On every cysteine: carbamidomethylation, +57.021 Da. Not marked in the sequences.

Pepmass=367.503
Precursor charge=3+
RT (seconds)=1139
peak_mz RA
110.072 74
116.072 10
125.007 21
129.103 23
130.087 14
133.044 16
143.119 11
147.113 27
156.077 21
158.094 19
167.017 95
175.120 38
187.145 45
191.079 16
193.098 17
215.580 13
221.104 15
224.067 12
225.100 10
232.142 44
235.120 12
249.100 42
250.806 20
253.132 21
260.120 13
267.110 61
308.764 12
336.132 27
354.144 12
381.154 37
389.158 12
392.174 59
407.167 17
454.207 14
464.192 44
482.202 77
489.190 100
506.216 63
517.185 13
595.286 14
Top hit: EHSAGLNCGR
Confidence: 0.99
Molecular formula: C42H69N17O16S
Share of listed intensity explained: 60%
Protein match: Malate synthase (MLS1, Q5APD2)
Taxon: Candida albicans
Precursor neutral mass: 1099.487 Da
Residues the ladder does not order: E1-H2, A4-G5
Ion assignments: y4-NH3 489.190, b5 482.202, imm. H 110.072, y4 506.216, b2 267.110, y3 392.174, y2 232.142, b5-H2O 464.192, b2-H2O 249.100, y1 175.120, b3-H2O 336.132, y1-NH3 158.094, b4-H2O 407.167, imm. C(cam) 133.044, b6 595.286, a5 454.207, b3 354.144, internal HS 225.100

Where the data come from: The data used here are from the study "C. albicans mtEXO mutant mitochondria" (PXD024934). Organism of origin: Candida albicans. Sample details: material: isolated mitochondria; extract: FASP trypsin digest. Digested with trypsin. Recorded with HCD fragmentation (instrument: LTQ Orbitrap Elite).